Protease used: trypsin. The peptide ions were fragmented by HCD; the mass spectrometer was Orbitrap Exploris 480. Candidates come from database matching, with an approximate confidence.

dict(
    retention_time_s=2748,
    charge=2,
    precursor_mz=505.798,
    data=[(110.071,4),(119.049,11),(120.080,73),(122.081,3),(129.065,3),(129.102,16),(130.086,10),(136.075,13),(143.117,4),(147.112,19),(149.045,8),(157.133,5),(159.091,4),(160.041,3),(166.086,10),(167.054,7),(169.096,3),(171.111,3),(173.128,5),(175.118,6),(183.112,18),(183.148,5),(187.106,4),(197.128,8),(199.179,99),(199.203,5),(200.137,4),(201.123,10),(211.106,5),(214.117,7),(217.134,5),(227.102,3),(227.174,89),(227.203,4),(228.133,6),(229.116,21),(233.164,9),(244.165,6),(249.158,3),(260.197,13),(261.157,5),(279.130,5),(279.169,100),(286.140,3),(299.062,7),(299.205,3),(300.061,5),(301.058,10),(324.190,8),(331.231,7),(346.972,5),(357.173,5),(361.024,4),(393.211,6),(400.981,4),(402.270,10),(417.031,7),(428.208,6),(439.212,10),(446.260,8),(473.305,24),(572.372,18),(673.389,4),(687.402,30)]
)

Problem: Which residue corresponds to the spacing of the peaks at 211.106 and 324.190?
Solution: Observed difference: 113.084. Matching residue: leucine or isoleucine (L/I). Residue mass: 113.084.

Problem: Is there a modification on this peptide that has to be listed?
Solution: Yes, it is modified: cyclisation to pyroglutamate on the N-terminus.

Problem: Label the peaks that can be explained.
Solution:
- 147.112: y1
- 260.197: y2
- 331.231: y3
- 402.270: y4
- 473.305: y5
- 572.372: y6
- 687.402: y7
- 211.106: b2
- 324.190: b3
- 439.212: b4
- 129.102: y1-H2O
- 130.086: y1-NH3
- 183.112: a2
- 214.117: internal-AAA
- 286.140: internal-DVA
- 357.173: internal-DVAA

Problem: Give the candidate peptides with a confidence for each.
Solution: [-17.0265]-QVLDVAAALK
Probability: 0.99
Not ruled out: none close

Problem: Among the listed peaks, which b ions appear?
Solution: b2, b3 and b4.

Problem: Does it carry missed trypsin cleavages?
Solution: None were missed.

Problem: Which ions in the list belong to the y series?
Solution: y1, y2, y3, y4, y5, y6 and y7.